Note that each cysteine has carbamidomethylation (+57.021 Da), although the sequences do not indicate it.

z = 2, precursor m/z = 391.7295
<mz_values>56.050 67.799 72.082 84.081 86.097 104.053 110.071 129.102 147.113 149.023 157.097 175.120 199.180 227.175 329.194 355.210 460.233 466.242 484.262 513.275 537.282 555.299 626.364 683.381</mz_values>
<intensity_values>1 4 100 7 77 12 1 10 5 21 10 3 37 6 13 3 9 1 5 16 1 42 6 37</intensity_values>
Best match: VGLSAHAK
How sure: very high
Modifications: none; Molecular formula: C34H59N11O10; Theoretical neutral mass: 781.4446 Da; Precursor mass error: -0.2 ppm; Cleavages seen: 5 of 7; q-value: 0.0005; From protein: Glutamate / aspartate ABC transporter-ATP binding subunit (gltL, Q88NY5); Measured neutral mass: 781.444 Da; Order taken from the database: S4-A5, H6-A7
Fragment ions: [(72.082, "imm(V)"), (86.097, "imm(L/I)"), (683.381, "y7"), (513.275, "y5"), (157.097, "b2"), (129.102, "a2"), (84.081, "imm(K-NH3)"), (626.364, "y6"), (147.113, "y1"), (355.210, "y3"), (110.071, "imm(H)")]

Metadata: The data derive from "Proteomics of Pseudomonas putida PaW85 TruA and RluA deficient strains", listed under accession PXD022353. This one is from Pseudomonas putida KT2440. Sample details: strain: PaW85 (KT2440 isogenic); material: whole cells; genotype: wild type; medium: M9 glucose + casamino acids; time: mid-log phase. enzyme=trypsin. Instrument: LTQ Orbitrap XL.